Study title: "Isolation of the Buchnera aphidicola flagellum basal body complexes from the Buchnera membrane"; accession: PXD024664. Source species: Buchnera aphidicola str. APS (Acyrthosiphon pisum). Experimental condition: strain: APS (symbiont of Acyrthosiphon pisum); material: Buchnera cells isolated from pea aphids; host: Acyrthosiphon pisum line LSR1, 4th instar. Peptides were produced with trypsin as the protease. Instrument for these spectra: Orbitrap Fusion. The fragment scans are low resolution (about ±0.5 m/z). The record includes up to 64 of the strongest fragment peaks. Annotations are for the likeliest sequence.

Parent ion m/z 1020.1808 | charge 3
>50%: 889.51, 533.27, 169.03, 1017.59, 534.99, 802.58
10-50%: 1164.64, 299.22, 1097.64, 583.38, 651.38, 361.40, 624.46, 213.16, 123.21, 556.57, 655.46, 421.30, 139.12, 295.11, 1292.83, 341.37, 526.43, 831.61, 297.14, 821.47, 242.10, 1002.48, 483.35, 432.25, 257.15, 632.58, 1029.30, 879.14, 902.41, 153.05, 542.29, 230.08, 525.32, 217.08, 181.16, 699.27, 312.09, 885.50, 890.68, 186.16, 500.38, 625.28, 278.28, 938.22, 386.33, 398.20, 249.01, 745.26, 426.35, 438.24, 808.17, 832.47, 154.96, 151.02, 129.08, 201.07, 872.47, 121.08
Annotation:
- 181.16: y3(2+)
- 186.16: b2
- 299.22: b3
- 361.40: y3
- 432.25: y4
- 526.43: b5
- 533.27: y5
- 655.46: b6
- 802.58: y8
- 872.47: y9-17
- 889.51: y9
- 890.68: y9 isotope
- 1017.59: y10
- 1097.64: b10
- 1164.64: y11
- 1292.83: y12
Best match: ANIINEAEIEVAEIQEQFQSGLVTAGER [confident, 99%]
Modified residues: none
Calculated mass: 3057.5255 Da
Precursor mass error: -1.6 ppm
Explained intensity: 33%
Cleavages seen: 13 of 27
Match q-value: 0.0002
Order not shown by the fragments: A1-N2, I4-N5, A7-E10, V11-E16, G21-V23, G26-R28